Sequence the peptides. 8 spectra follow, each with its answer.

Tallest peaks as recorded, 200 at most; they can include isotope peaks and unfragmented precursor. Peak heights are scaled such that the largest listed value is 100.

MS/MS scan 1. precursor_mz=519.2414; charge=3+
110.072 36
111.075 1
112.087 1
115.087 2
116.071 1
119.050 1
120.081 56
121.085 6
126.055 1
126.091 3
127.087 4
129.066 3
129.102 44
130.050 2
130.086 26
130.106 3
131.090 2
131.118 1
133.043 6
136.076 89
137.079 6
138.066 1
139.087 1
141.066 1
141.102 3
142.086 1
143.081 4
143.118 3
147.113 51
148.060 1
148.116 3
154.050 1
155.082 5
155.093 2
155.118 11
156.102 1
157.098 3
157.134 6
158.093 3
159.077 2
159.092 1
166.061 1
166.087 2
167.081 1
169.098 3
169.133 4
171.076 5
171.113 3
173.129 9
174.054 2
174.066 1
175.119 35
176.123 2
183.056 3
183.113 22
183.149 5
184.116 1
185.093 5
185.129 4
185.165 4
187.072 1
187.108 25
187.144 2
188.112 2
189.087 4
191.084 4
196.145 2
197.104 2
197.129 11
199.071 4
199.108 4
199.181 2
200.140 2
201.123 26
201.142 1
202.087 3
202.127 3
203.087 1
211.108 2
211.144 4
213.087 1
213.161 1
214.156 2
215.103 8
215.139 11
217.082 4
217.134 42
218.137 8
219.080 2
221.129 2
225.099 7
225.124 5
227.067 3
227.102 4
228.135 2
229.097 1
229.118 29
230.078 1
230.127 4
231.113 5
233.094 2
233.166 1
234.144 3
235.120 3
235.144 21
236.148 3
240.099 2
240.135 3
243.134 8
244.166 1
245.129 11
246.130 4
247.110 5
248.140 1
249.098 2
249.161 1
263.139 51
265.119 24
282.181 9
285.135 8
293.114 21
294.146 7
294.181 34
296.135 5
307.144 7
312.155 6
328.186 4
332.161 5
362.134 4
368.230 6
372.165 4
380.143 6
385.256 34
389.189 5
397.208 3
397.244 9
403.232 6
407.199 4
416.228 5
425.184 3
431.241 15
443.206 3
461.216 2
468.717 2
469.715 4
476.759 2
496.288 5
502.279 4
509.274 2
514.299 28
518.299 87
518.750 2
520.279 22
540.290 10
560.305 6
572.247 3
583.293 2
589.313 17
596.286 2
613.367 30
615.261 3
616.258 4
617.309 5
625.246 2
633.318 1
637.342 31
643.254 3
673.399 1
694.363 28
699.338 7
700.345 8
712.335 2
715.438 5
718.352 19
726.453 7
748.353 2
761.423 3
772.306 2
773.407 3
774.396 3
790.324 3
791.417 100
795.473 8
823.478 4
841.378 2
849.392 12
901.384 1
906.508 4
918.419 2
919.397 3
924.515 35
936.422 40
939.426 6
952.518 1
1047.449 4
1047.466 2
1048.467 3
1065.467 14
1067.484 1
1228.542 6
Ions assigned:
immonium H 110.07
immonium H isotope 111.08
immonium F 120.08
immonium F isotope 121.09
y1-H2O 129.10
y1-NH3 130.09
y1-H2O isotope 130.11
y1-NH3 isotope 131.09
immonium Y 136.08
immonium Y isotope 137.08
y1 147.11
y1 isotope 148.12
a2 201.12
a2 isotope 202.13
b2-H2O 211.11
b2 229.12
y2 294.18
ASH internal 296.14
b3 328.19
YES-H2O internal 362.13
SHF internal 372.17
YES internal 380.14
y3 431.24
y11+++ 443.21
y8++ 468.72
y5 589.31
y6-H2O 700.35
y6 718.35
y7 849.39
y8-H2O 918.42
y8-NH3 919.40
y8 936.42
y9-H2O 1047.45
y9 1065.47
Top hit: LDVYESMEASHFK
Posterior probability: 98%
Mods: none
Precursor mass error: -0.0 ppm
Measured neutral mass: 1554.702 Da

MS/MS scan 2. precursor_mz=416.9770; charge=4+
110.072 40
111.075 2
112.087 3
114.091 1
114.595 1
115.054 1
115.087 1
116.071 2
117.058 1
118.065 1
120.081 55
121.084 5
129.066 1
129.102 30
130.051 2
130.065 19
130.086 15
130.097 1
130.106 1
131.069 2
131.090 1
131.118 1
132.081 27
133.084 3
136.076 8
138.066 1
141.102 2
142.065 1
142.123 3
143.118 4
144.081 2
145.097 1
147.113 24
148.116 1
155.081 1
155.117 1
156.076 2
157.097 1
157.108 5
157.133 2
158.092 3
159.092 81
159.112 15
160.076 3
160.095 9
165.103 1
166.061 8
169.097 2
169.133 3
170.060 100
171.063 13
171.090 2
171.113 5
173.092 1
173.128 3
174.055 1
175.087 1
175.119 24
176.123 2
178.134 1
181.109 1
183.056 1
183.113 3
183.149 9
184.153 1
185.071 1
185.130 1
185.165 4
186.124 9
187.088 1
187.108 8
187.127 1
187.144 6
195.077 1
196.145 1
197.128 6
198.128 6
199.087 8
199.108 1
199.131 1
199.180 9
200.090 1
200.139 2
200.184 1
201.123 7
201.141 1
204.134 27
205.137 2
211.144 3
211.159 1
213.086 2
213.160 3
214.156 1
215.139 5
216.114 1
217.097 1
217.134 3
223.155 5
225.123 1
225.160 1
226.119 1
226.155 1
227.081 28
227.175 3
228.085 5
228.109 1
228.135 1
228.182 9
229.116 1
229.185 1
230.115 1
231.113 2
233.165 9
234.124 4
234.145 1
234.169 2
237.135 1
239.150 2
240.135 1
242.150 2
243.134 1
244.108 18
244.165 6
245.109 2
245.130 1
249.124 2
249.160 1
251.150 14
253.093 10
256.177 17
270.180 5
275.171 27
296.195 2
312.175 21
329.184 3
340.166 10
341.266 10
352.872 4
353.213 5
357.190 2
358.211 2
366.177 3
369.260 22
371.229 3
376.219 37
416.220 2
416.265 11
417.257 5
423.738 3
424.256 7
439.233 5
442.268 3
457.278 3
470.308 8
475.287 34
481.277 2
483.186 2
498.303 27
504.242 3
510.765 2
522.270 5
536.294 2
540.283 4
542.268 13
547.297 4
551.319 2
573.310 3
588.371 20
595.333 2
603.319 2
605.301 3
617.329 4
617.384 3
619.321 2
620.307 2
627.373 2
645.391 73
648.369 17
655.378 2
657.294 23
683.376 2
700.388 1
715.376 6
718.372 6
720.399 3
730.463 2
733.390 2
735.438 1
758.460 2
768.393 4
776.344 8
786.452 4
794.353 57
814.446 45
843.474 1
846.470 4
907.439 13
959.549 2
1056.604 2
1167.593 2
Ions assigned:
immonium H 110.07
immonium H isotope 111.08
immonium R-NH3 112.09
b2-NH3++ 120.08
y1-H2O 157.11
y1-NH3 158.09
y1 175.12
y1 isotope 176.12
a2 228.18
a2 isotope 229.19
b2-NH3 239.15
b2 256.18
y2 312.18
a3 341.27
IHD internal 366.18
b3 369.26
a4 470.31
b4-NH3 481.28
HDTE internal 483.19
b4 498.30
y8++ 510.77
y4 542.27
y5 657.29
a6 730.46
b6 758.46
y6-H2O 776.34
y6 794.35
y7 907.44
y9 1167.59
Top hit: RVLEFIIHDTEHR
Posterior probability: 99%
Mods: none
Precursor mass error: -0.3 ppm
Measured neutral mass: 1663.879 Da

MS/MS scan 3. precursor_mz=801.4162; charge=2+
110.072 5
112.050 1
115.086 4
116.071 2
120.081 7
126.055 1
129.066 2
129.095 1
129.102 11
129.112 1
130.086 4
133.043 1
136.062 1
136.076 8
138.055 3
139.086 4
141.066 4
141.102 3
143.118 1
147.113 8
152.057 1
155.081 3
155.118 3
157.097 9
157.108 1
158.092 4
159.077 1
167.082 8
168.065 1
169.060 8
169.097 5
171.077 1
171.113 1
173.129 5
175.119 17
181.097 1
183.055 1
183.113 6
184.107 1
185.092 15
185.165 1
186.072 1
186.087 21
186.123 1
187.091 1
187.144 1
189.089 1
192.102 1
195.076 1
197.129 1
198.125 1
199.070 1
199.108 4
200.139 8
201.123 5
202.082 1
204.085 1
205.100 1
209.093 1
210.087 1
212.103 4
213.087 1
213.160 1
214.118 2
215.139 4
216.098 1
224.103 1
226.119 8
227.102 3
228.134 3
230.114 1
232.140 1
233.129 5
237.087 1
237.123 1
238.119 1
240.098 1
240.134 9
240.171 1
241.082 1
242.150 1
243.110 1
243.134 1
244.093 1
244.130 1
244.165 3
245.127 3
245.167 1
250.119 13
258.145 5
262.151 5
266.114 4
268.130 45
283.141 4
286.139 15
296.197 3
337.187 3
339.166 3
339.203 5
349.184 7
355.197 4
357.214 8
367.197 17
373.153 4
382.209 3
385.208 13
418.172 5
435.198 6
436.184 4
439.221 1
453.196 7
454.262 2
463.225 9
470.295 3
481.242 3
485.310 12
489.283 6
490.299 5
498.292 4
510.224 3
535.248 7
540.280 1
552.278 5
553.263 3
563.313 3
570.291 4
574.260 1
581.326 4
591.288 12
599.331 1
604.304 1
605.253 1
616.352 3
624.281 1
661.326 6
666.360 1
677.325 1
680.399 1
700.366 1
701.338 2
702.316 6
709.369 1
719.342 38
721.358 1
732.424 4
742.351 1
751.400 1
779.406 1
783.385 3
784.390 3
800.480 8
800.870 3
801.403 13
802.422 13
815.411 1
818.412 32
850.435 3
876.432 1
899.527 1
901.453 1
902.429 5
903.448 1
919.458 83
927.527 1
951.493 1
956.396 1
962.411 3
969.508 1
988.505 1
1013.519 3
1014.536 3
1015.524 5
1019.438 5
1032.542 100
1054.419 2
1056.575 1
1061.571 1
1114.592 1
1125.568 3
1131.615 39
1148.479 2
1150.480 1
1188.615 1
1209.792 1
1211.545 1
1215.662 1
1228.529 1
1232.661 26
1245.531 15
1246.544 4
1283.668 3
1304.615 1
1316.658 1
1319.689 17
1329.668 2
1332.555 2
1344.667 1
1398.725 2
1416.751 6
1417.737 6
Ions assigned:
immonium R 129.11
PS-CO internal 157.10
y1-H2O 157.11
a2 158.09
PS-H2O internal 167.08
b2-NH3 169.06
ST-H2O internal 171.08
TV-CO internal 173.13
y1 175.12
TV-H2O internal 183.11
NP-CO internal 184.11
PS internal 185.09
VL-CO internal 185.17
b2 186.09
b2 isotope 187.09
LT-CO internal 187.14
ST internal 189.09
LT-H2O internal 197.13
VQ-CO internal 200.14
TV internal 201.12
NS internal 202.08
NP internal 212.10
VL internal 213.16
LT internal 215.14
VQ internal 228.13
QN internal 243.11
y2-NH3 245.13
y2 262.15
b3-NH3 266.11
PST-H2O internal 268.13
b3 283.14
PST internal 286.14
y3 349.18
PSTV internal 385.21
y4 463.23
PSTVL internal 498.29
b6-H2O 552.28
b6-NH3 553.26
b6 570.29
y5-NH3 574.26
y5 591.29
y13-NH3++ 700.37
y6-H2O 701.34
y6-NH3 702.32
y6 719.34
y7 818.41
y8-H2O 901.45
y8-NH3 902.43
y8 919.46
y9-H2O 1014.54
y9-NH3 1015.52
y9 1032.54
y10-NH3 1114.59
y10 1131.62
y11 1232.66
y12 1319.69
y13-H2O 1398.73
y13 1416.75
Top hit: ANPSTVLTVQQNSSR
Posterior probability: 99%
Mods: none
Precursor mass error: +0.6 ppm
Source protein: Uncharacterized protein LOC118276831 isoform X1 (LOC118276831, A0A9R0E061)
Location: 89-103
Organism: Spodoptera frugiperda
Measured neutral mass: 1600.818 Da

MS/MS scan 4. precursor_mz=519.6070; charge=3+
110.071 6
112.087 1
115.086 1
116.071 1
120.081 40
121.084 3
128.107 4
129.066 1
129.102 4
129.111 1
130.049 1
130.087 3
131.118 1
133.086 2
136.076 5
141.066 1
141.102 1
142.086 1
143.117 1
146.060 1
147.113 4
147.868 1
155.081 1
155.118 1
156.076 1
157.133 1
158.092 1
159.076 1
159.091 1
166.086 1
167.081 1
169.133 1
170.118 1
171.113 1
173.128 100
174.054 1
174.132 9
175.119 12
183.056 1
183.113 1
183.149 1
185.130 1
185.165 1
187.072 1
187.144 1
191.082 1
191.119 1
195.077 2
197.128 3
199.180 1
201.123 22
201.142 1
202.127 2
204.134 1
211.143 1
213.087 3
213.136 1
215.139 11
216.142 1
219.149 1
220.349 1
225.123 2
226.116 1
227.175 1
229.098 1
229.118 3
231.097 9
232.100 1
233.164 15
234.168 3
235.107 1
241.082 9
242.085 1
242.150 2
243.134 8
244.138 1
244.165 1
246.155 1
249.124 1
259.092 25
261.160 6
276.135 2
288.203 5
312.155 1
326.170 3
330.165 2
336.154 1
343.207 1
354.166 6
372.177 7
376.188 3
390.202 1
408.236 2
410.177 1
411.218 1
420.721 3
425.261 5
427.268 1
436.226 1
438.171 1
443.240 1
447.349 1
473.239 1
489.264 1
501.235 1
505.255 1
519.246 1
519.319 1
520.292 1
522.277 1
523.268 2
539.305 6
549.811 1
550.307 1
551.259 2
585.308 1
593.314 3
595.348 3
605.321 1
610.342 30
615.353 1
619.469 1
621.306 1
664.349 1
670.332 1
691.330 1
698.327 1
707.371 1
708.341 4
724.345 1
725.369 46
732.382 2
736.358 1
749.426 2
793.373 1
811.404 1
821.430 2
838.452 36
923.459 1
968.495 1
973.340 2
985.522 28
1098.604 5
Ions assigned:
immonium H 110.07
immonium R-NH3 112.09
immonium F 120.08
immonium F isotope 121.08
y1-NH3 158.09
DA-CO internal 159.08
a2 173.13
a2 isotope 174.13
y1 175.12
b2-H2O 183.11
DA internal 187.07
b2 201.12
b2 isotope 202.13
y3++ 213.14
LE-CO internal 215.14
LE-CO internal isotope 216.14
LE-H2O internal 225.12
LD internal 229.12
EE-CO internal 231.10
EE-CO internal isotope 232.10
LF-CO internal 233.16
LF-CO internal isotope 234.17
EE-H2O internal 241.08
EE-H2O internal isotope 242.09
LE internal 243.13
LE internal isotope 244.14
EE internal 259.09
LF internal 261.16
y2 288.20
b3-H2O 312.16
b3 330.17
LEE-H2O internal 354.17
LEE internal 372.18
FLD internal 376.19
ELF internal 390.20
y3-NH3 408.24
y7-NH3++ 411.22
y3 425.26
DANH internal 438.17
EELF internal 519.25
y4-NH3 522.28
y4 539.31
y9++ 549.81
y5-NH3 593.31
y10-H2O++ 605.32
y5 610.34
y11-NH3++ 670.33
y6-NH3 708.34
y6 725.37
y7-NH3 821.43
y7 838.45
y8-NH3 968.50
y8 985.52
y9 1098.60
Top hit: SLEELFLDANHIR
Posterior probability: 99%
Mods: none
Precursor mass error: -0.2 ppm
Measured neutral mass: 1555.799 Da

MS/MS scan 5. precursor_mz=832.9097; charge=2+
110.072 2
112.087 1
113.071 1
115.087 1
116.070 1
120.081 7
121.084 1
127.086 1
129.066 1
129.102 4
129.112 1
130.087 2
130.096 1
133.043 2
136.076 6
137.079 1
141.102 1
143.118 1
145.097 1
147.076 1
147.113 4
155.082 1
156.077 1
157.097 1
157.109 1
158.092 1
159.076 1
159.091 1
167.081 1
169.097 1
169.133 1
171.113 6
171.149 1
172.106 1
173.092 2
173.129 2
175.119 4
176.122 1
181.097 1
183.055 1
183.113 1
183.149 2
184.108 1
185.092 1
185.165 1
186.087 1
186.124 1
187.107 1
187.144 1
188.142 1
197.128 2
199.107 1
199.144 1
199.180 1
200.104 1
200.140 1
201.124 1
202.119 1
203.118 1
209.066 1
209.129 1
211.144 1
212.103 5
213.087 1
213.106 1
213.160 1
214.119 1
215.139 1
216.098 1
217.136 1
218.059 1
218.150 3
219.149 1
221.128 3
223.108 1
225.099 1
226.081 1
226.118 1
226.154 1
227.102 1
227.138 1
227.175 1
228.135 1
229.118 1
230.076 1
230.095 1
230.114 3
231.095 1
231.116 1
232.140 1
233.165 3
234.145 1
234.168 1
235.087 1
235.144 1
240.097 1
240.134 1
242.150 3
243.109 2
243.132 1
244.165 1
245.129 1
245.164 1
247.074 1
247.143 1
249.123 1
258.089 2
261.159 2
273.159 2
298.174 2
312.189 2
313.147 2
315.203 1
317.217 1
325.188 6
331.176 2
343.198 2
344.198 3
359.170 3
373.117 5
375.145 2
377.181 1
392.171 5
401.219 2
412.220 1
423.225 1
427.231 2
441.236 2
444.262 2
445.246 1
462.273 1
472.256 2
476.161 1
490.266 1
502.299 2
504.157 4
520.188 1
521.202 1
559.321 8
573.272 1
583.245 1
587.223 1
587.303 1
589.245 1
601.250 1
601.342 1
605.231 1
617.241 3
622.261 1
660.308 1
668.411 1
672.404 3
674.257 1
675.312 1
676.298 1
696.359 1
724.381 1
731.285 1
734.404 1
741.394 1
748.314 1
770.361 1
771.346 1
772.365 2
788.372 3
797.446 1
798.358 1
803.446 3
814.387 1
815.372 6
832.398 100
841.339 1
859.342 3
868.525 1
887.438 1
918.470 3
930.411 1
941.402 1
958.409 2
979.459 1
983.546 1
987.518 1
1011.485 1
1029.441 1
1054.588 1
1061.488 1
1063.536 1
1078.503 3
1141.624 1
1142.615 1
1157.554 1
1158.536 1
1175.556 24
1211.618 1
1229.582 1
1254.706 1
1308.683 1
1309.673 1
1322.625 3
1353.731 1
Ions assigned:
immonium F 120.08
immonium F isotope 121.08
y1-H2O 129.10
y1-NH3 130.09
immonium C(cam) 133.04
a2 143.12
y1 147.11
b2 171.11
y2-H2O 200.14
y2-NH3 201.12
GAT-H2O internal 212.10
GAT-H2O internal isotope 213.11
y2 218.15
IGG internal 228.14
GAT internal 230.11
b3 242.15
GGQ internal 243.11
a4 315.20
y3 317.22
b4-H2O 325.19
b4 343.20
PC[Carbamidomethyl]D internal 373.12
GATF internal 377.18
a5 462.27
b5-H2O 472.26
b5 490.27
y5 502.30
PC[Carbamidomethyl]DM internal 504.16
FPC[Carbamidomethyl]D internal 520.19
y6 559.32
PC[Carbamidomethyl]DMI internal 617.24
y7 672.40
y8 803.45
y9 918.47
y10 1078.50
y11-H2O 1157.55
y11-NH3 1158.54
y11 1175.56
y12 1322.63
Top hit: LGATFPC[Carbamidomethyl]DMIGGQVAK
Posterior probability: 99%
Mods: carbamidomethylation on C7
Precursor mass error: -0.8 ppm
Measured neutral mass: 1663.805 Da

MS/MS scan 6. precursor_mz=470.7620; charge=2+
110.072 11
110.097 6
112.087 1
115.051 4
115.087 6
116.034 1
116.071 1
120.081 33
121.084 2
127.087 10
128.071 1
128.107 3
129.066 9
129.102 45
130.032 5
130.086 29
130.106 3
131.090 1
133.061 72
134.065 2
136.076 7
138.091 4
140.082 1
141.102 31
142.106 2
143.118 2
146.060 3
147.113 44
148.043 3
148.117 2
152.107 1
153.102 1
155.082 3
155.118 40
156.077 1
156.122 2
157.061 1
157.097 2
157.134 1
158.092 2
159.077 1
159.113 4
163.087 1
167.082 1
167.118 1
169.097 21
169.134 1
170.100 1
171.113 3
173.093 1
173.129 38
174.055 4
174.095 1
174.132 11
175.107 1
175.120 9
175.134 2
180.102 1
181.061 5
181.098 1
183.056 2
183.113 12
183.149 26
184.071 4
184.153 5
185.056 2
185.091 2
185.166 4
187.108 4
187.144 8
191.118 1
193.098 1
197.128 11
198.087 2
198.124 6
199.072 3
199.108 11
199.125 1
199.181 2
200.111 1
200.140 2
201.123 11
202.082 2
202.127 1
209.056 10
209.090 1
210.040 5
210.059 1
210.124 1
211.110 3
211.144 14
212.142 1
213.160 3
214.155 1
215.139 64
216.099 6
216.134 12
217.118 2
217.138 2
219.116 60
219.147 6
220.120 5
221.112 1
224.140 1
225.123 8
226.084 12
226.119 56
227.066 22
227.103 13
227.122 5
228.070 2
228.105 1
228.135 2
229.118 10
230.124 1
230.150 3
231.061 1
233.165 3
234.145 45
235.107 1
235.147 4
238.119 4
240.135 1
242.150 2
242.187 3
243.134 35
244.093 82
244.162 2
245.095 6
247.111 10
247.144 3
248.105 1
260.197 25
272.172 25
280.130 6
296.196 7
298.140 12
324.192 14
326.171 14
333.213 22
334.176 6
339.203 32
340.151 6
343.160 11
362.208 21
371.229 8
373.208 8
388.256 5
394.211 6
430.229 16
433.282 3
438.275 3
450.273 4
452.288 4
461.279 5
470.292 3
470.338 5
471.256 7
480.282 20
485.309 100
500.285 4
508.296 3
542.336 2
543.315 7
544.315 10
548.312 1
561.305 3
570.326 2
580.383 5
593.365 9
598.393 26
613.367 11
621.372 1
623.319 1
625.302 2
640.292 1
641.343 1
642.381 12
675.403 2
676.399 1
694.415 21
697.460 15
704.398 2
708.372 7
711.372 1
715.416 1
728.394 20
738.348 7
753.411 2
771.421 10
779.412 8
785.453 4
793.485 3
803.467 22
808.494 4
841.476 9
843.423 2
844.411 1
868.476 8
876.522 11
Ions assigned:
immonium F 120.08
immonium F isotope 121.08
y1-H2O 129.10
y1-NH3 130.09
y1-H2O isotope 130.11
y1-NH3 isotope 131.09
y1 147.11
y1 isotope 148.12
b2-CH4SO 183.11
y2-H2O 216.13
y2-NH3 217.12
y2-H2O isotope 217.14
a2 219.12
a2 isotope 220.12
y2 234.15
y2 isotope 235.15
b2 247.11
y3 333.21
FVS internal 334.18
TLF internal 362.21
VTLF internal 461.28
y4 480.28
b5-CH4SO 544.32
y5 593.37
y6 694.42
y7 793.49
Top hit: M[Oxidation]VTLFVSK
Posterior probability: 99%
Mods: oxidation on M1
Precursor mass error: -0.5 ppm
Source protein: Uncharacterized protein LOC118268244 (LOC118268244, A0A9R0F6E5)
Location: 651-658
Organism: Spodoptera frugiperda
Measured neutral mass: 939.509 Da

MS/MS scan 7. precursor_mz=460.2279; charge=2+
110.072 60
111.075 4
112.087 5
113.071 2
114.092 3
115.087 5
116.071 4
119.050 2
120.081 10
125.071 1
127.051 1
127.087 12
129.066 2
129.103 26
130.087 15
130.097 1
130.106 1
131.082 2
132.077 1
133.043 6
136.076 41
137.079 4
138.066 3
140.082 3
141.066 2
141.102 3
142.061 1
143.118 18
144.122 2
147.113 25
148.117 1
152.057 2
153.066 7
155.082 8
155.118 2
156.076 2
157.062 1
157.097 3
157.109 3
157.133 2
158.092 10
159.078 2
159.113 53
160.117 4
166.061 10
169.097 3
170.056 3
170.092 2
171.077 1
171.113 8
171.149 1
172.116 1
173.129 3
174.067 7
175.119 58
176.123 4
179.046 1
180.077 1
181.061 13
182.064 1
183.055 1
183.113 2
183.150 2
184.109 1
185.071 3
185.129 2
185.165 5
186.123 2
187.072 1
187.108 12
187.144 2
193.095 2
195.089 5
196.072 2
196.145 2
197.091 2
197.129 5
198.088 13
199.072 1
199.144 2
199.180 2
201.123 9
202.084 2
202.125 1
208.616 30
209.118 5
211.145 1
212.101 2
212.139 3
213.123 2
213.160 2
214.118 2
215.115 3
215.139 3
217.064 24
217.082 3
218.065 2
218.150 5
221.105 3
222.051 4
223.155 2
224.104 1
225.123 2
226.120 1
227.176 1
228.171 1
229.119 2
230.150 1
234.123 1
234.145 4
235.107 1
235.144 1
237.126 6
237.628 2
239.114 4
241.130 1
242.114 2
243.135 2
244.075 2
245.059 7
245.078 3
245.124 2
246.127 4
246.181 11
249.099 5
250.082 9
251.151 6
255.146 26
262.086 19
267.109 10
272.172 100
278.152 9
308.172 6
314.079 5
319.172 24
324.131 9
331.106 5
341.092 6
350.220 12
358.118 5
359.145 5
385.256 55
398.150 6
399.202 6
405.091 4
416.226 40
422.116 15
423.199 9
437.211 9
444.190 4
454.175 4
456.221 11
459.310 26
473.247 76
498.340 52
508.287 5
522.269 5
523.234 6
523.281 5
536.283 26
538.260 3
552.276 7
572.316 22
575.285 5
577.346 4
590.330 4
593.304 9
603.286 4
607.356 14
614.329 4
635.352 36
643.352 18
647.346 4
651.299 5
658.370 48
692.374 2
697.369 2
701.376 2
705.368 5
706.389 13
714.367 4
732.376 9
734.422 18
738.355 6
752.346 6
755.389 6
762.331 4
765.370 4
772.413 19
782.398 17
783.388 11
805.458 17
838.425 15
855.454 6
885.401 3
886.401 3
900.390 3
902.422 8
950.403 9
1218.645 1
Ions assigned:
immonium R-NH3 112.09
immonium C(cam) 133.04
y1-H2O 157.11
y1-NH3 158.09
y1 175.12
y1 isotope 176.12
b2-CH4SO 198.09
b2-H2O 244.08
b2-NH3 245.06
y2-NH3 255.15
b2 262.09
y2 272.17
b3-CH4SO 358.12
y3 385.26
b3-NH3 405.09
b3 422.12
y4 498.34
y5 658.37
y6-NH3 755.39
y6 772.41
Top hit: M[Oxidation]NC[Carbamidomethyl]LLPR
Posterior probability: 99%
Mods: oxidation on M1 and carbamidomethylation on C3
Precursor mass error: -0.3 ppm
Measured neutral mass: 918.441 Da

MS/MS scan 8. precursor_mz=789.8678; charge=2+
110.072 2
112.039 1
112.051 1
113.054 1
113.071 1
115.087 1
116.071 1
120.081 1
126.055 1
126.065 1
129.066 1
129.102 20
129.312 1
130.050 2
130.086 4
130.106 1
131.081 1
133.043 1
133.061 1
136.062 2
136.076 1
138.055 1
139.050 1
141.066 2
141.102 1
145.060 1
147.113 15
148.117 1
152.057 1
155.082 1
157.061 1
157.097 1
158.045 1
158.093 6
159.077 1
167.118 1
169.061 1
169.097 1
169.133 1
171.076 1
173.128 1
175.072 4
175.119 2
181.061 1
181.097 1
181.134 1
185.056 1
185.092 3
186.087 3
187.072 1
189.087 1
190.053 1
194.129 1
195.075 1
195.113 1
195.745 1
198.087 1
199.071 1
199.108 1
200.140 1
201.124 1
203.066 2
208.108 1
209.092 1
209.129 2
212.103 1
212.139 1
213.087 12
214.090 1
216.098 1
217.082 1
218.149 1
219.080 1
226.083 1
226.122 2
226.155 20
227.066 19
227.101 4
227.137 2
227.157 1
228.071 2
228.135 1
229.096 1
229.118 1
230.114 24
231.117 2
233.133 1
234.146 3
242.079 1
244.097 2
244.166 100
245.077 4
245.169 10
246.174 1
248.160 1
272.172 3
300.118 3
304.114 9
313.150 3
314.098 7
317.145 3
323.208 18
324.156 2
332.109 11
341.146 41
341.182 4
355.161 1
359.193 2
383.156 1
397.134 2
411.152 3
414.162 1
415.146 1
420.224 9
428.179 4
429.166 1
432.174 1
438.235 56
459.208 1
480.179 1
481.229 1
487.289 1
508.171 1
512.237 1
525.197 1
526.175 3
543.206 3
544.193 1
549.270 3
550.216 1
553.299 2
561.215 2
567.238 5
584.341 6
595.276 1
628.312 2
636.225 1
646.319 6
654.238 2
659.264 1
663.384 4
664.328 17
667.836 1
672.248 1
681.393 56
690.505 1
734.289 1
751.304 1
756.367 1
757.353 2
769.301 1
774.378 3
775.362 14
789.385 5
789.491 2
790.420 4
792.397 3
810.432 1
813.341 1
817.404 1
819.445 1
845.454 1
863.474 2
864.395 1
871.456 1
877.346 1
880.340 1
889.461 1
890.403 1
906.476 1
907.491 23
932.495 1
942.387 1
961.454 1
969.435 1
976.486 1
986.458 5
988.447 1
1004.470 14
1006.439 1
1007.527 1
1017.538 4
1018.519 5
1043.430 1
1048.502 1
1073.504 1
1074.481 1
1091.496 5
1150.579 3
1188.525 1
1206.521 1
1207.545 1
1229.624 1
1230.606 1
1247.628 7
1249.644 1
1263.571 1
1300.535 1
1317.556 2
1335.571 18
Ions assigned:
y1-H2O 129.10
b1 130.05
y1-NH3 130.09
y1 147.11
y1 isotope 148.12
SP-CO internal 157.10
PP-CO internal 167.12
DS-CO internal 175.07
DS-H2O internal 185.06
SP internal 185.09
PP internal 195.11
PE-CO internal 199.11
DS internal 203.07
PE-H2O internal 209.09
PD internal 213.09
PD internal isotope 214.09
a2 217.08
y2-H2O 226.16
b2-H2O 227.07
PE internal 227.10
y2-NH3 227.14
y2 244.17
b2 245.08
y2 isotope 245.17
y2 2nd isotope 246.17
DSP internal 300.12
a3 304.11
b3-H2O 314.10
PPK internal 323.21
PEP internal 324.16
b3 332.11
PDQ internal 341.15
y3-H2O 341.18
QPE internal 355.16
y3 359.19
b4-H2O 411.15
DSPD internal 415.15
SPDQ internal 428.18
b4 429.17
PPKD internal 438.24
y4 487.29
b5-H2O 526.18
b5 544.19
PDQPE internal 567.24
y5 584.34
b6-H2O 654.24
y6-H2O 663.38
PEPPKD internal 664.33
y12++ 667.84
b6 672.25
y6 681.39
b7 769.30
y7 810.43
b8-H2O 880.34
y8 907.49
y9-H2O 1017.54
y9-NH3 1018.52
y10 1150.58
y11-H2O 1229.62
y11-NH3 1230.61
y11 1247.63
b12-H2O 1317.56
b12 1335.57
Top hit: [Acetyl]-SDSPDQPEPPKDPK
Posterior probability: 99%
Mods: acetylation on the N-terminus
Precursor mass error: +0.1 ppm
Measured neutral mass: 1577.721 Da

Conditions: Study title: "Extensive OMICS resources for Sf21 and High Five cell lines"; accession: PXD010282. Species in the dataset: Spodoptera frugiperda and Trichoplusia ni. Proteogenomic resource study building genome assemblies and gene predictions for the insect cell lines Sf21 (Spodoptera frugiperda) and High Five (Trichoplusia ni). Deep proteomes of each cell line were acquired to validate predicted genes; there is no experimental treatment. Digestion enzyme: trypsin. Charge deconvolution was applied to those fragments whose charge was readable.